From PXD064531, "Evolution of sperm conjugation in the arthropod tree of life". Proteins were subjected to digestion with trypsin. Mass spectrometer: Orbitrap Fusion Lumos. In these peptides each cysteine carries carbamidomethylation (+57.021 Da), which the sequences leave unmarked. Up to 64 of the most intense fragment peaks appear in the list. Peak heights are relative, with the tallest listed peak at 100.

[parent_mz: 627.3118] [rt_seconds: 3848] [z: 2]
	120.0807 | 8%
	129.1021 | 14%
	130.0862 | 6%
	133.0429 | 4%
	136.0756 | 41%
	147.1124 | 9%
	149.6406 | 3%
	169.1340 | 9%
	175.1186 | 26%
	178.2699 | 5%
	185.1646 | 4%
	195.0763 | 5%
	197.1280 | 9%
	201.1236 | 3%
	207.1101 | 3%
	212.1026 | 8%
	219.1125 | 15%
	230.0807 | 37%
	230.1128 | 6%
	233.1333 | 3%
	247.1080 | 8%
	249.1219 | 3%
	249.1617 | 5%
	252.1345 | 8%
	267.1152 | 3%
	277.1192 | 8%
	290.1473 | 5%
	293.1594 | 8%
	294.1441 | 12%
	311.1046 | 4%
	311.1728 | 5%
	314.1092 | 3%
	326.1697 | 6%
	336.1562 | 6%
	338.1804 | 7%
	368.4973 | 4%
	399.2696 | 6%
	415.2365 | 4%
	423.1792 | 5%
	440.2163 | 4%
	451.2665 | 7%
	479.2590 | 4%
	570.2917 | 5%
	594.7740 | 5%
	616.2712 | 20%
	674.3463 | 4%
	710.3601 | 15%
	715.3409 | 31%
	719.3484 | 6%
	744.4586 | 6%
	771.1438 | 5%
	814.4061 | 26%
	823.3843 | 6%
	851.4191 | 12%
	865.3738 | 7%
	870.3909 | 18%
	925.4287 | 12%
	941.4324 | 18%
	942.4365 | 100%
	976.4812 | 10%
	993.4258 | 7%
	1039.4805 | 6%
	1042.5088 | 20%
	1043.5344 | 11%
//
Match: NPVEVVYYDR (0.99)
Modified residues: none
Formula: C57H84N14O18
Precursor mass error: +0.2 ppm
Share of listed intensity explained: 34%
Bond coverage: 8 of 9
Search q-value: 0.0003
Source protein: Cytidyltransferase-like domain-containing protein (g.19888, A0A1B6GVX8)
Order taken from the database: none
Interpreted peaks: imm(Y) at 136.0756, y_5 at 715.3409, y_1 at 175.1186, y_6 at 814.4061, y_4 at 616.2712, y_8 at 1042.5088, y_7-H2O at 925.4287, b_3-NH3 at 294.1441, b_2 at 212.1026, b_3-H2O at 293.1594, PVE internal at 326.1697, b_3 at 311.1728, y_2 at 290.1473, b_4-NH3 at 423.1792, y_9²⁺ at 570.2917, b_2-NH3 at 195.0763, b_4 at 440.2163
Likely interfering peptide: YM[Oxidation]ACCVLYR [z=2] - b_2 at 311.1046, y_2 at 338.1804, y_3 at 451.2665, y_5 at 710.3601, y_6 at 870.3909, y_7 at 941.4324